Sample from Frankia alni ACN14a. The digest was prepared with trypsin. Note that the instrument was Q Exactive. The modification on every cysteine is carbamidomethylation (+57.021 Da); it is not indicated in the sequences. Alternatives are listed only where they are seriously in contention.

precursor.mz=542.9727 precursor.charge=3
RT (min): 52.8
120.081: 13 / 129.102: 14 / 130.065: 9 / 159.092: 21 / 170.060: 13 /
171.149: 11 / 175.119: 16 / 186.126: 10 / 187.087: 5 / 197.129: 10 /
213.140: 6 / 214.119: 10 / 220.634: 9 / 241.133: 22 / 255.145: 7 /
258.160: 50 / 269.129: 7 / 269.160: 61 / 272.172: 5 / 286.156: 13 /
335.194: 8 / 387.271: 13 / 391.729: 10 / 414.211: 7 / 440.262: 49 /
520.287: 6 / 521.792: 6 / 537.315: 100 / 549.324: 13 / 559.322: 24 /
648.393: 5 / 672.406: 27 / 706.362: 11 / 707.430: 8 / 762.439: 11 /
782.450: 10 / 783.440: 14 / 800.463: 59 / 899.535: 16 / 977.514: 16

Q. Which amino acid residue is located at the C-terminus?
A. Arginine (R).

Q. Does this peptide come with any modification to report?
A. Negative.

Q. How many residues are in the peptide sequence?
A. Number of residues: 15.

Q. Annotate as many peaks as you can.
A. {"immonium F": 120.081, "y1": 175.119, "y4 2+": 220.634, "y2-NH3": 255.145, "y5 2+": 269.160, "y2": 272.172, "y4": 440.262, "y5-NH3": 520.287, "y5": 537.315, "b6": 706.362, "b9": 977.514}

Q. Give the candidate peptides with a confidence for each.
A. KLGMFELTGLPPAPR
Probability correct: 0.99

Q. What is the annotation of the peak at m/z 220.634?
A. The m/z 220.634 peak is y4 2+, meaning the last 4 residues (PAPR), charge 2+.

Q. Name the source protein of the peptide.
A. Chaperone protein DnaK (dnaK, Q0RBC4), residues 426 to 440.

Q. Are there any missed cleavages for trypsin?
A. Yes; the enzyme missed 1, after K1.

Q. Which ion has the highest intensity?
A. m/z 537.315: y5, the last 5 residues (PPAPR), charge 1+.